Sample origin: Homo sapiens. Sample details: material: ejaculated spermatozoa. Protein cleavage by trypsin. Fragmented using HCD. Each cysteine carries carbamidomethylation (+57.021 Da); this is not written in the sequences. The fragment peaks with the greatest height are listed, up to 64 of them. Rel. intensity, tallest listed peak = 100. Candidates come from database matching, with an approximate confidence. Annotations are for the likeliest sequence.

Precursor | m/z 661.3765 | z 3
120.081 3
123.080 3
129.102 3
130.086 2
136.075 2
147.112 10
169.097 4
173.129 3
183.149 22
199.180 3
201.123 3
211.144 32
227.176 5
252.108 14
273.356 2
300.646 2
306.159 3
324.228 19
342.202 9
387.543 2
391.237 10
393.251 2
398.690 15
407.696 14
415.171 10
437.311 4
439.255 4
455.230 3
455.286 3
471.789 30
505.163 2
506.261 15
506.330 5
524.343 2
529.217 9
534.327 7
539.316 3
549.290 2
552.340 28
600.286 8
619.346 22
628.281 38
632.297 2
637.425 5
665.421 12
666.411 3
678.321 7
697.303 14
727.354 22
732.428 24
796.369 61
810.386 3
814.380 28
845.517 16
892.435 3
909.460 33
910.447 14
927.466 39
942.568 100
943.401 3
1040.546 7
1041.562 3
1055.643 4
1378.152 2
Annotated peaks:
147.11,y1 +K
391.24,y3 +LM
506.26,y4 +D
619.35,y5 +L
732.43,y6 +I
845.52,y7 +L
942.57,y8 +P
471.79,y8^2+
1055.64,y9 +I
252.11,b2 +NH
415.17,b3 +Y
529.22,b5 +GG
628.28,b6 +V
727.35,b7 +V
814.38,b8 +S
407.70,b8^2+
927.47,b9 +L
1040.55,b10 +I
129.10,y1-18
130.09,y1-17
796.37,b8-18
398.69,b8-18^2+
909.46,b9-18
910.45,b9-17
455.23,b9-18^2+
600.29,a6
173.13,int. SL-28
183.15,int. IP-28
199.18,int. LI-28
201.12,int. SL
211.14,int. IP
227.18,int. LI
324.23,int. LIP
342.20,int. ILD
437.31,int. LIPL
455.29,int. LILD
552.34,int. PLILD
665.42,int. PLILDL
136.08,immonium Y
Sequences that fit:
- NHYGGVVSLIPLILDLMK (confident)
Formula: C92H152N22O24S
Mass error: +0.3 ppm
Explained intensity: 89%
Backbone bonds with an ion: 14 of 17
From protein: Sperm acrosome-associated protein 9 (SPACA9, Q96E40)
Order not fixed by the main ion series: N1-H2, L16-M17